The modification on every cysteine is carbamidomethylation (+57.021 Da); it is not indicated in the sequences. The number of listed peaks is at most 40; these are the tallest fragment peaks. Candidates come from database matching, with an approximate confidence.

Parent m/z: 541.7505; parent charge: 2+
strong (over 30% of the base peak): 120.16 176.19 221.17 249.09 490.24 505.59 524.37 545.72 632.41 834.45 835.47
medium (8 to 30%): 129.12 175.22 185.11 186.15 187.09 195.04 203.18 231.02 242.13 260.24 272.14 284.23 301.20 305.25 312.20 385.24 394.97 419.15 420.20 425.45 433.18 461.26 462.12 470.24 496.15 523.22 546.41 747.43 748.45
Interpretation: FTSDSPMAAR
Probability correct: 0.95
Monoisotopic mass: 1081.4862 Da
Mass error: +0.2 ppm
Intensity explained: 33%
Cleavages seen: 4 of 9
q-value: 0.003
Protein match: Smoothelin (SMTN, P53814)
Residues: 337-346
Taxon: Homo sapiens
Precursor neutral mass: 1081.486 Da
Stretches of unproven order: F1-T2, S5-A9
Matched peaks: 175.22 -> y1, 221.17 -> a2, 249.09 -> b2, 433.18 -> b4-H2O, 632.41 -> y6, 747.43 -> y7, 834.45 -> y8, 835.47 -> y8 M+1

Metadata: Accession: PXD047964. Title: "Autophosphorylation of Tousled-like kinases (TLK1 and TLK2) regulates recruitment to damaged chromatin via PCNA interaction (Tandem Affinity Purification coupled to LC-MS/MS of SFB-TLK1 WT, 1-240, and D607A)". In terms of species, the sample is from Homo sapiens. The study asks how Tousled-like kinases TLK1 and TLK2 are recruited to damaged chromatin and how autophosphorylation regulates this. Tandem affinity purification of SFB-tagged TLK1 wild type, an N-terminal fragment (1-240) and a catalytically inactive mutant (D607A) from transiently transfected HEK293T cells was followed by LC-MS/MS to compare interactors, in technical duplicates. Digested with trypsin. MS instrument: Orbitrap Fusion Lumos. Fragment tolerance: 0.5 m/z.